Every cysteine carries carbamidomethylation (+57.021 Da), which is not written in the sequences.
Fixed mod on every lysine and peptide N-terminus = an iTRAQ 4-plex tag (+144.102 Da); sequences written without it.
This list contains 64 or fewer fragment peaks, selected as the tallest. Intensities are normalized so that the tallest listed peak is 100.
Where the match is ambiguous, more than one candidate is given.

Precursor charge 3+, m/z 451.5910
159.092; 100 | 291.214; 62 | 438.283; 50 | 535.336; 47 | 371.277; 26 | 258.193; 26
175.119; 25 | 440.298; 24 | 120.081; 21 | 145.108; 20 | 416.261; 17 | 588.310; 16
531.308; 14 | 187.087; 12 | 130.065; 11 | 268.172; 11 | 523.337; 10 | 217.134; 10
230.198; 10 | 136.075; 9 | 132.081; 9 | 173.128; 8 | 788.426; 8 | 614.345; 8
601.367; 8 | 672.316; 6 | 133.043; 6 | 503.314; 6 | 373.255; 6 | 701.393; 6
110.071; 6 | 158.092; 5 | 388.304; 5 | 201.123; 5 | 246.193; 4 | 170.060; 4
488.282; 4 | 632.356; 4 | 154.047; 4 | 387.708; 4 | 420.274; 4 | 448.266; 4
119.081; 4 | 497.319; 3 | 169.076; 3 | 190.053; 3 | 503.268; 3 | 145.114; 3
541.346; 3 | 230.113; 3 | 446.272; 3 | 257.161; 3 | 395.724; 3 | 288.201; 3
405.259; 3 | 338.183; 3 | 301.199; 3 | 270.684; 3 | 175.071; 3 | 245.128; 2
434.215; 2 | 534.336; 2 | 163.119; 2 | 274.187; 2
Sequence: LICTWPFK
Conf.: firm, 99%
Mods: only the fixed ones; Elemental formula: C60[13C]6H101N13[15N]2O13S; Theoretical neutral mass: 1351.7566 Da; Share of listed intensity explained: 61%
Explained peaks:
159.092; 100 (imm(W)) | 291.214; 62 (y1) | 438.283; 50 (y2) | 535.336; 47 (y3) | 371.277; 26 (b2) | 258.193; 26 (b1)
175.119; 25 (unknown) | 440.298; 24 (unknown) | 120.081; 21 (imm(F)) | 145.108; 20 (whole tag) | 416.261; 17 (unknown) | 588.310; 16 (unknown)
531.308; 14 (b3) | 187.087; 12 (unknown) | 130.065; 11 (unknown) | 268.172; 11 (y3++) | 523.337; 10 (unknown) | 217.134; 10 (PF-CO internal)
230.198; 10 (a1) | 136.075; 9 (unknown) | 132.081; 9 (unknown) | 173.128; 8 (unknown) | 788.426; 8 (unknown) | 614.345; 8 (b4-H2O)
601.367; 8 (unknown) | 672.316; 6 (unknown) | 133.043; 6 (imm(C(cam))) | 503.314; 6 (a3) | 373.255; 6 (unknown) | 701.393; 6 (unknown)
110.071; 6 (unknown) | 158.092; 5 (unknown) | 388.304; 5 (unknown) | 201.123; 5 (unknown) | 246.193; 4 (unknown) | 170.060; 4 (unknown)
488.282; 4 (unknown) | 632.356; 4 (b4) | 154.047; 4 (unknown) | 387.708; 4 (unknown) | 420.274; 4 (y2-H2O) | 448.266; 4 (unknown)
119.081; 4 (unknown) | 497.319; 3 (unknown) | 169.076; 3 (unknown) | 190.053; 3 (unknown) | 503.268; 3 (unknown) | 145.114; 3 (unknown)
541.346; 3 (unknown) | 230.113; 3 (unknown) | 446.272; 3 (unknown) | 257.161; 3 (unknown) | 395.724; 3 (unknown) | 288.201; 3 (unknown)
405.259; 3 (unknown) | 338.183; 3 (unknown) | 301.199; 3 (unknown) | 270.684; 3 (unknown) | 175.071; 3 (unknown) | 245.128; 2 (PF internal)
434.215; 2 (unknown) | 534.336; 2 (unknown) | 163.119; 2 (unknown) | 274.187; 2 (y1-NH3)

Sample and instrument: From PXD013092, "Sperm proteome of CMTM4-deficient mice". The sample analysed here came from Mus musculus. Experimental condition: material: sperm; itraq mix: Cmtm4 knockout and wild type. Protease: trypsin. Note that the instrument was Q Exactive.